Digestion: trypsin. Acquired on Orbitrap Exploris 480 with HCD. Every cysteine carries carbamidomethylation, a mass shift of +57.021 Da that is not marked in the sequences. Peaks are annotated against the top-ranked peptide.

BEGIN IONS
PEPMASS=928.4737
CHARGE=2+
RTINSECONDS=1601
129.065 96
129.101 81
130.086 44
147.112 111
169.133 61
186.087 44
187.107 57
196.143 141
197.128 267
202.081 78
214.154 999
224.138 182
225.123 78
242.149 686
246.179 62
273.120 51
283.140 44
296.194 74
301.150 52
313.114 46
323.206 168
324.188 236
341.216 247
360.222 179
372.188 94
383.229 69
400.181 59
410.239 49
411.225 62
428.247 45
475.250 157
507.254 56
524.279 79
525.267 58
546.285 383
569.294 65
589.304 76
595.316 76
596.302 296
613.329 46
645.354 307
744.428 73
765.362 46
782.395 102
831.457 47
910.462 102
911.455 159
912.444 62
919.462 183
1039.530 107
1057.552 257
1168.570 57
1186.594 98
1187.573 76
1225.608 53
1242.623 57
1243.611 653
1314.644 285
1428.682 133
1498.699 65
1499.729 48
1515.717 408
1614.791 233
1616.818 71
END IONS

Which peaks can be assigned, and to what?
y1 +K 147.112 | y2 +V 246.179 | y3 +N 360.222 | y4 +N(deam) 475.250 | y5 +A 546.285 | y6 +V 645.354 | y7 +V 744.428 | y8 +S 831.457 | y10 +EP 1057.552 | y11 +E 1186.594 | y12 +G 1243.611 | y13 +A 1314.644 | y14 +N 1428.682 | y15 +S 1515.717 | y16 +V 1614.791 | b2 +QI 242.149 | b3 +V 341.216 | b4 +S 428.247 | b6 +NA 613.329 | y1-H2O 129.101 | y1-NH3 130.086 | y10-H2O 1039.530 | y11-H2O 1168.570 | y12-H2O 1225.608 | y15-NH3 1498.699 | b2-H2O 224.138 | b2-NH3 225.123 | b3-H2O 323.206 | b3-NH3 324.188 | b4-H2O 410.239 | b4-NH3 411.225 | b5-H2O 524.279 | b5-NH3 525.267 | b6-H2O 595.316 | b6-NH3 596.302 | a2 214.154 | prec-H2O^2 919.462 | internal-AG 129.065 | internal-NA 186.087 | internal-VS 187.107 | internal-SN 202.081 | internal-SNA 273.120 | internal-VSN-H2O 283.140 | internal-VSN 301.150 | internal-VSNA 372.188 | internal-PSVV 383.229 | internal-VAN(deam)N 400.181 | internal-PSVVAN(deam) 569.294

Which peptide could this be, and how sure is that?
QIVSNAGEEPSVVAN(deam)NVK
Probability correct: 95%